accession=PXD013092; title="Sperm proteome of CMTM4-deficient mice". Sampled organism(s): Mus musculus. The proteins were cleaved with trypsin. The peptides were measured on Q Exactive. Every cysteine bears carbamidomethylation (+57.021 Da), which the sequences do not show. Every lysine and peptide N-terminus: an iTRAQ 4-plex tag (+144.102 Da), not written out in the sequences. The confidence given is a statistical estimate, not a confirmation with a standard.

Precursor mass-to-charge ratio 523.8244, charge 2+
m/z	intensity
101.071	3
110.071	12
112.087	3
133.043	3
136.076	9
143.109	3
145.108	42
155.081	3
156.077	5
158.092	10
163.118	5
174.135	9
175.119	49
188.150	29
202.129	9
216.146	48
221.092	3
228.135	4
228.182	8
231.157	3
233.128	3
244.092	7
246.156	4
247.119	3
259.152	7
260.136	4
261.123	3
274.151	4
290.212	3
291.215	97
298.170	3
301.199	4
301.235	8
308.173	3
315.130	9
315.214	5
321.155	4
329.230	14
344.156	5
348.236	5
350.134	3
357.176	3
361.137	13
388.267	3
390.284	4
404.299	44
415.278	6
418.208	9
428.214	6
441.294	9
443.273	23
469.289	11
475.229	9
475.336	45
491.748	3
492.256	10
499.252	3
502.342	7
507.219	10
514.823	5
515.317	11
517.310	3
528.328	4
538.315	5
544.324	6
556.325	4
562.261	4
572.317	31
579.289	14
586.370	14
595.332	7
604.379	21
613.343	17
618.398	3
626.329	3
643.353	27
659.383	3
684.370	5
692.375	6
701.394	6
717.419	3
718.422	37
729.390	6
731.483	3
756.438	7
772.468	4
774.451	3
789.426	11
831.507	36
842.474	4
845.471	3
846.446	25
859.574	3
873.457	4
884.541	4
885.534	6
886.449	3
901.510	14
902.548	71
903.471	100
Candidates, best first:
* ALNEALK | 99%
Mods: only the fixed ones
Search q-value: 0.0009
Order not fixed by the main ion series: none
Ion assignments:
m/z 145.108: whole tag
m/z 188.150: a(1)+
m/z 216.146: b(1)+
m/z 228.135: internal LN
m/z 244.092: internal NE
m/z 291.215: y(1)+
m/z 301.235: a(2)+
m/z 315.130: internal NEA
m/z 329.230: b(2)+
m/z 357.176: internal LNE
m/z 404.299: y(2)+
m/z 415.278: a(3)+
m/z 428.214: internal LNEA
m/z 443.273: b(3)+
m/z 475.336: y(3)+
m/z 514.823: p-H2O++
m/z 515.317: p-NH3++
m/z 544.324: a(4)+
m/z 572.317: b(4)+
m/z 586.370: y(4)-H2O+
m/z 604.379: y(4)+
m/z 626.329: b(5)-NH3+
m/z 643.353: b(5)+
m/z 701.394: y(5)-NH3+
m/z 718.422: y(5)+
m/z 756.438: b(6)+
m/z 831.507: y(6)+